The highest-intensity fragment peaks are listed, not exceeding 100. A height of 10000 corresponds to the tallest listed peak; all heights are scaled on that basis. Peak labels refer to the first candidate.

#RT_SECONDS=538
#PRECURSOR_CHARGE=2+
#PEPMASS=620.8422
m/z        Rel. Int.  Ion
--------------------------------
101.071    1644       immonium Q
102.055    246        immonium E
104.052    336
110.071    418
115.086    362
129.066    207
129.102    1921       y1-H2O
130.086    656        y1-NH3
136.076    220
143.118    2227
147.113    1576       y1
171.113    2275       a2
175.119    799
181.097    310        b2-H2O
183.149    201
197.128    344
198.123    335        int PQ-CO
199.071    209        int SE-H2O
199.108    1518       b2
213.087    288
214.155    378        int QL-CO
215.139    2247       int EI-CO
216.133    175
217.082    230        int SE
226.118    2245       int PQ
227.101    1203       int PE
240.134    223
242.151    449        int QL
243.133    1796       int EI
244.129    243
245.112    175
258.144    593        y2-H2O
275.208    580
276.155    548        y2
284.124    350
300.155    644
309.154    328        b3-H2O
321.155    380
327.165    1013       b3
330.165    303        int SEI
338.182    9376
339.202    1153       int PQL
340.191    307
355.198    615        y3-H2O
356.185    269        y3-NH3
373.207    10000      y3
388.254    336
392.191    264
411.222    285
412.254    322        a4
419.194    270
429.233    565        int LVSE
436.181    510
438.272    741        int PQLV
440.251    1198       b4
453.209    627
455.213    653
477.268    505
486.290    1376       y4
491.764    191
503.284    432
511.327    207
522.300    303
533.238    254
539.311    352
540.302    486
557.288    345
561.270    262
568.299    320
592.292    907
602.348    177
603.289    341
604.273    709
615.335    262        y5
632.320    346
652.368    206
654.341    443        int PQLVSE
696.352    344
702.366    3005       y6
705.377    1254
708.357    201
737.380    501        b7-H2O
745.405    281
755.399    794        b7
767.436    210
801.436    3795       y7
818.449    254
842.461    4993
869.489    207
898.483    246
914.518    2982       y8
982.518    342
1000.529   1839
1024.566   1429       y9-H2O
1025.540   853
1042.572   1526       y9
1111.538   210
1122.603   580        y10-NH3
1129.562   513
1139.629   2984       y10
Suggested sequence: TPQLVSEIPEK
ID confidence: 0.99
Mods: none
Formula: C55H93N13O19
Calculated monoisotopic mass: 1239.6711 Da
Matched intensity: 59%
Bond coverage: 10 of 10
Stretches of unproven order: none

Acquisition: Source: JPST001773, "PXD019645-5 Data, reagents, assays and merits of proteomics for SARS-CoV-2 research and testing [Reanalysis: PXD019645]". Digest: trypsin. MS used: Orbitrap Fusion Lumos.